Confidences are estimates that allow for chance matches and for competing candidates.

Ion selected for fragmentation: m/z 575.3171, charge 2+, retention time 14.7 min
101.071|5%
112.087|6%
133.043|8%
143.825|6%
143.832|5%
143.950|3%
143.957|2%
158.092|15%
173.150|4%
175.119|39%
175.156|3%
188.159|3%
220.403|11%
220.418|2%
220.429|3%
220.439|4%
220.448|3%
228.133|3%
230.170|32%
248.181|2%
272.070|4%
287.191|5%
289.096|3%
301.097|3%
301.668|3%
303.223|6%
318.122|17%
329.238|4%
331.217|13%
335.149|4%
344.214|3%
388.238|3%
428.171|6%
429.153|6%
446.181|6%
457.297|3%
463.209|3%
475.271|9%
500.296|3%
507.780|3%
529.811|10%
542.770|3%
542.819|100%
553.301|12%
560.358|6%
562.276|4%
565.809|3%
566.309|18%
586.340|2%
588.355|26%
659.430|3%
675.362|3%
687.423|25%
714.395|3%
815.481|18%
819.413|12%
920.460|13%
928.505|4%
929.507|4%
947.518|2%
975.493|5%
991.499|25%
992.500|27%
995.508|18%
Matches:
1. [TMT6plex]-TGSIVQC[Carbamidomethyl]R | near certain, 99%
Formula: C44[13C]4H85N14[15N]O15S | Explained intensity: 46% | Backbone bonds with an ion: 7 of 7 | From protein: 3-isopropylmalate dehydratase large subunit (leuC, A0A6P1ZH56) | Position in protein: 21-28 | Protein's organism: Oceanidesulfovibrio marinus | Observed mass: 1148.620 Da
Marked peaks:
| m/z | ion |
|---|---|
| 175.119 | y1 |
| 335.149 | y2 |
| 463.209 | y3 |
| 562.276 | y4 |
| 675.362 | y5 |
| 819.413 | y7 |
| 331.217 | b1 |
| 388.238 | b2 |
| 475.271 | b3 |
| 588.355 | b4 |
| 687.423 | b5 |
| 815.481 | b6 |
| 158.092 | y1-17 |
| 318.122 | y2-17 |
| 446.181 | y3-17 |
| 303.223 | a1 |
| 560.358 | a4 |
| 659.430 | a5 |
| 566.309 | precursor-18^2 |
| 101.071 | immonium Q |
| 112.087 | immonium R-17 |
| 133.043 | immonium C(cam) |
| 230.170 | intact tag |

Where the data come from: Species of origin: Oceanidesulfovibrio marinus. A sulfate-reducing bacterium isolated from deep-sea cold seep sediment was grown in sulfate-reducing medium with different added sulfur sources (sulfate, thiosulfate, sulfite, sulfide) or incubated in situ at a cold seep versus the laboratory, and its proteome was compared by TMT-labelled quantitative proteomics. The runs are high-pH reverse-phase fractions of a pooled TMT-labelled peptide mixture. Sample conditions: run type: fraction series; strain: CS1; material: cells. Proteolysis: trypsin. The measurements used Q Exactive Plus as the mass spectrometer and HCD for fragmentation.